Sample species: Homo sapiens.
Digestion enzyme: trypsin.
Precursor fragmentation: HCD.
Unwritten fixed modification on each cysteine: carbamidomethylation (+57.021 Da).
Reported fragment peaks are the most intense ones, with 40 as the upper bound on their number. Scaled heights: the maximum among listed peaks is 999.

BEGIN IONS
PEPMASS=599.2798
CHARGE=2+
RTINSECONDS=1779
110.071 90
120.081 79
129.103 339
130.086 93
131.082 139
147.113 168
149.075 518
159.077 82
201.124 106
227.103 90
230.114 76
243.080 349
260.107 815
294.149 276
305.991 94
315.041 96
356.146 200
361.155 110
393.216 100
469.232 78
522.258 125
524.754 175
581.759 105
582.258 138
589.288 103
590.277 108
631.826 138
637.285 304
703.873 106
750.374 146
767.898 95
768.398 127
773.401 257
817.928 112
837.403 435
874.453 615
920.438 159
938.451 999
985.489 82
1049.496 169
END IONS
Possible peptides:
1. MQTSLDEVM[+15.9949]K	near certain
Elemental formula: C48H84N12O19S2 | Monoisotopic mass: 1196.5417 Da | Error: +2.8 ppm | Intensity explained: 71% | Protein match: Leucine-rich repeat-containing protein 4 (LRRC4, Q9HBW1) | Position in protein: 515-524 | Taxon: Homo sapiens | Neutral mass: 1196.545 Da | Order not shown by the fragments: M1-Q2
Fragment matches:
- 129.103: y1-H2O
- 130.086: y1-NH3
- 147.113: y1
- 201.124: int(SL)
- 230.114: int(QT)
- 243.080: b2-NH3
- 260.107: b2
- 294.149: y2
- 361.155: b3
- 393.216: y3
- 522.258: y4
- 524.754: y9-H2O^2
- 590.277: precursor-H2O^2
- 637.285: y5
- 750.374: y6
- 773.401: y7-CH4SO
- 837.403: y7
- 874.453: y8-CH4SO
- 920.438: y8-H2O
- 938.451: y8
- 1049.496: y9-NH3